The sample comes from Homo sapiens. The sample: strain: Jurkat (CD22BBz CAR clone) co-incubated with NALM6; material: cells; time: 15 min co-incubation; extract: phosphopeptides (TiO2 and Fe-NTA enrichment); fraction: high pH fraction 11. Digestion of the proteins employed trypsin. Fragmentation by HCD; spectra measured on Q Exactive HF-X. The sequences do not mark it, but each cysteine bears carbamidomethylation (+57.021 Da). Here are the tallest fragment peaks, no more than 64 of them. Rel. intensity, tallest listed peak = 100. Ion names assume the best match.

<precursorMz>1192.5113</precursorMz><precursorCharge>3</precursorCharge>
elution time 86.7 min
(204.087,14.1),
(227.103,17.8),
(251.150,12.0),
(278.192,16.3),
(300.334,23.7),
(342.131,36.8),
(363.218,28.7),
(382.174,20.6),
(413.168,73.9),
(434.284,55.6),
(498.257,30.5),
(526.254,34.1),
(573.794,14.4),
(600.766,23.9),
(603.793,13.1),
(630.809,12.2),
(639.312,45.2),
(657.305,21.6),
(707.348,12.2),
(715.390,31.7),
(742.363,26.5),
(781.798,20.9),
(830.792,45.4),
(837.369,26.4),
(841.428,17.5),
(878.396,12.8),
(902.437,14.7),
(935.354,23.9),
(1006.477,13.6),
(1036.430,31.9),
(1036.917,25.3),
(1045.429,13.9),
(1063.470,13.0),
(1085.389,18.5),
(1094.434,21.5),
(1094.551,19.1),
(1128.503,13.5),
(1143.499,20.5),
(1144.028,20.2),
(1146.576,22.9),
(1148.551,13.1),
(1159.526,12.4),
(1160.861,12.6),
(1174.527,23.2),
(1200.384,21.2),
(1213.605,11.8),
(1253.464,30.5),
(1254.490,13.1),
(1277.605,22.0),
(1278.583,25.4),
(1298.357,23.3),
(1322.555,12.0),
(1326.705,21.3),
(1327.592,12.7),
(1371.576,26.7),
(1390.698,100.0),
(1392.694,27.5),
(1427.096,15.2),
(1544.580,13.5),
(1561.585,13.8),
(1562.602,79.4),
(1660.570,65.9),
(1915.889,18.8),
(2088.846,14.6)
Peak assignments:
* 363.22 = y3 +PDK(+4)
* 1660.57 = y14
* 830.79 = y14²⁺
* 603.79 = b11²⁺
* 1277.61 = b12 +A
* 639.31 = b12²⁺
* 1390.70 = b13 +I
* 1562.60 = y14-H3PO4
* 781.80 = y14-H3PO4²⁺
* 1326.71 = b13-CH4SO
* 342.13 = PED internal
* 413.17 = PEDA internal
* 526.25 = PEDAI internal
* 657.31 = PGVQM(ox)Q internal
Interpretation: MLPHAPGVQM(ox)QAIPEDAIPEES(ph)GDEDEDDPDK(+4)
Chance of being right: 0.55